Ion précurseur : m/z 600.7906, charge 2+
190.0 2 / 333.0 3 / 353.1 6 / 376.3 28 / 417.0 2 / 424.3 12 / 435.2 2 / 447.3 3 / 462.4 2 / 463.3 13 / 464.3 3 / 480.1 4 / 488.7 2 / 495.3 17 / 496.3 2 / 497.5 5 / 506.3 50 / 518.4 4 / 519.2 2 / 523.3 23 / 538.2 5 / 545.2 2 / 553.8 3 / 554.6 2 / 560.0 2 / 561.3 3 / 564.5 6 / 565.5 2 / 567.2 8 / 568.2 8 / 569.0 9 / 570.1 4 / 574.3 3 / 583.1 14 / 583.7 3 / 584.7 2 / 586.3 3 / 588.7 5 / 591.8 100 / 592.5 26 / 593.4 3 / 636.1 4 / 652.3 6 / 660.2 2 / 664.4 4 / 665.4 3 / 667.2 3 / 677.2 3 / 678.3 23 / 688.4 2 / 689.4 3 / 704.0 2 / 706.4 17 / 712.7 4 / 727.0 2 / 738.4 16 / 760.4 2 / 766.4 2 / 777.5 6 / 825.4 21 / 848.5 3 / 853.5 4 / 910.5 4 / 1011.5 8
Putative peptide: [+42.0106]-M[+15.9949]TGSNEFK[+229.1629] (prob. 0.99)
Elemental formula: C48[13C]4H82N11[15N]O18S
Calculated monoisotopic mass: 1199.5695 Da
Precursor mass error: -2.4 ppm
Cleavages seen: 7 of 7
Protein: Mitotic checkpoint protein BUB3 (BUB3, O43684)
Measured neutral mass: 1199.567 Da
Residues whose order the peaks leave open: none
Ion assignments:
190.0 2 [b1] / 333.0 3 [?] / 353.1 6 [?] / 376.3 28 [y1] / 417.0 2 [?] / 424.3 12 [?] / 435.2 2 [b4] / 447.3 3 [?] / 462.4 2 [?] / 463.3 13 [?] / 464.3 3 [?] / 480.1 4 [?] / 488.7 2 [?] / 495.3 17 [?] / 496.3 2 [?] / 497.5 5 [?] / 506.3 50 [y7^2+] / 518.4 4 [?] / 519.2 2 [?] / 523.3 23 [y2] / 538.2 5 [?] / 545.2 2 [?] / 553.8 3 [?] / 554.6 2 [?] / 560.0 2 [?] / 561.3 3 [?] / 564.5 6 [?] / 565.5 2 [?] / 567.2 8 [?] / 568.2 8 [?] / 569.0 9 [?] / 570.1 4 [?] / 574.3 3 [?] / 583.1 14 [?] / 583.7 3 [?] / 584.7 2 [?] / 586.3 3 [?] / 588.7 5 [?] / 591.8 100 [prec-H2O^2+] / 592.5 26 [?] / 593.4 3 [?] / 636.1 4 [?] / 652.3 6 [y3] / 660.2 2 [b6-H2O] / 664.4 4 [?] / 665.4 3 [?] / 667.2 3 [?] / 677.2 3 [?] / 678.3 23 [b6] / 688.4 2 [?] / 689.4 3 [?] / 704.0 2 [?] / 706.4 17 [?] / 712.7 4 [?] / 727.0 2 [?] / 738.4 16 [?] / 760.4 2 [?] / 766.4 2 [y4] / 777.5 6 [?] / 825.4 21 [b7] / 848.5 3 [?] / 853.5 4 [y5] / 910.5 4 [y6] / 1011.5 8 [y7]

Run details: Taxonomy: Homo sapiens. Sample details: fraction: 5. Proteins were proteolysed with trypsin. The peptide ions were fragmented by CID; the mass spectrometer was Orbitrap Fusion Lumos. Expect fragment mass errors of up to 0.5 m/z.